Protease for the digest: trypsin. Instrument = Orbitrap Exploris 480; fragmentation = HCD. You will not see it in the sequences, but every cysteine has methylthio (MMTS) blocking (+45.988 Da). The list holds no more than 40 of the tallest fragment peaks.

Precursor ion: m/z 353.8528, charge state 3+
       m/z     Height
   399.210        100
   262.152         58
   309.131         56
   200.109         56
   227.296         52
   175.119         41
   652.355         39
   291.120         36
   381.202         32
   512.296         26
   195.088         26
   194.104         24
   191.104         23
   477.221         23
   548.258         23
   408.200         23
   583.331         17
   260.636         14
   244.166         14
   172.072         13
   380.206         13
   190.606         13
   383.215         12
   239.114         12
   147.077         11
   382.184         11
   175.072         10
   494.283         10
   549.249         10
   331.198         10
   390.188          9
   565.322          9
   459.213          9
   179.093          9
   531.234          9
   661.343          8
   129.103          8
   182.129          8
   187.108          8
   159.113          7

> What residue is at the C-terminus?
Arginine, symbol R.

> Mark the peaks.
- 172.072: GN internal
- 175.119: y1
- 191.104: y3-H2O²⁺
- 195.088: b2
- 200.109: y3²⁺
- 239.114: b5²⁺
- 262.152: y2
- 291.120: b3-H2O
- 309.131: b3
- 380.206: a4
- 381.202: y3-H2O
- 382.184: y3-NH3
- 390.188: b4-H2O
- 399.210: y3
- 408.200: b4
- 459.213: b5-H2O
- 477.221: b5
- 494.283: y4-H2O
- 512.296: y4
- 531.234: b6-NH3
- 548.258: b6
- 565.322: y5-H2O
- 583.331: y5
- 652.355: y6
- 661.343: b7

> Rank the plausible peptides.
HGNVS(-18.01)ALHSR
Match probability: 90%
Other possibilities: none close

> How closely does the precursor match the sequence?
The expected m/z is 353.8529, making the error -0.4 ppm.